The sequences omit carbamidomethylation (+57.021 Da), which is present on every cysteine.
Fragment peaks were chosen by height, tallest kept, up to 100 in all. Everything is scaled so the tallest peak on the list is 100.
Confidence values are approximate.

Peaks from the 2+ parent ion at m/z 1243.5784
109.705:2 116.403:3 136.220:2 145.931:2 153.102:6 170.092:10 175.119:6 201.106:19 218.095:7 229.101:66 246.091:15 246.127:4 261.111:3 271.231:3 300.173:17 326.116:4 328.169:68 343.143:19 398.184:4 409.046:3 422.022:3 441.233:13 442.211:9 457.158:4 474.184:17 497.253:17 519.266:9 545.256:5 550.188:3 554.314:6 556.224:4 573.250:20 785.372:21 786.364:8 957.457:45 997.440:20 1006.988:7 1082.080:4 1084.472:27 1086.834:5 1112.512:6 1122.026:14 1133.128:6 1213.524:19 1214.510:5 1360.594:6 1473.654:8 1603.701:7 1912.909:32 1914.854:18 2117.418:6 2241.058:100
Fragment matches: 175.119 -> y(1), 519.266 -> y(4), 785.372 -> y(6), 997.440 -> y(8), 1084.472 -> y(9), 1213.524 -> y(10), 1360.594 -> y(11), 1473.654 -> y(12), 957.457 -> y(16) 2+, 1006.988 -> y(17) 2+, 2241.058 -> y(19), 246.091 -> b(2), 343.143 -> b(3), 474.184 -> b(4), 573.250 -> b(5), 1112.512 -> y(19)-NH3 2+, 326.116 -> b(3)-NH3, 457.158 -> b(4)-NH3, 556.224 -> b(5)-NH3, 218.095 -> a(2), 545.256 -> a(5), 201.106 -> internal MP-CO, 229.101 -> internal MP, 328.169 -> internal PMV, 441.233 -> internal PTLE, 554.314 -> internal PTLEL
Candidate: NMPMVPTLELFESPDHEGWTR
Estimated confidence: 0.99
Next best: n/a
Modifications: none; Elemental formula: C110H164N28O34S2; Intensity explained: 73%; Cleavages seen: 12 of 20; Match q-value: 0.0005; Source protein: Cytosol aminopeptidase (S-Lap7, Q500X4); Species: Drosophila melanogaster; Observed mass: 2485.142 Da

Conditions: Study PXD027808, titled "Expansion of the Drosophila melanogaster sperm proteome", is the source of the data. The sample originates from Drosophila melanogaster. Experimental condition: strain: w1118; material: sperm from seminal vesicles; time: 7 days old; medium: cornmeal medium. The digesting enzyme was trypsin. Instrument for these spectra: Q Exactive.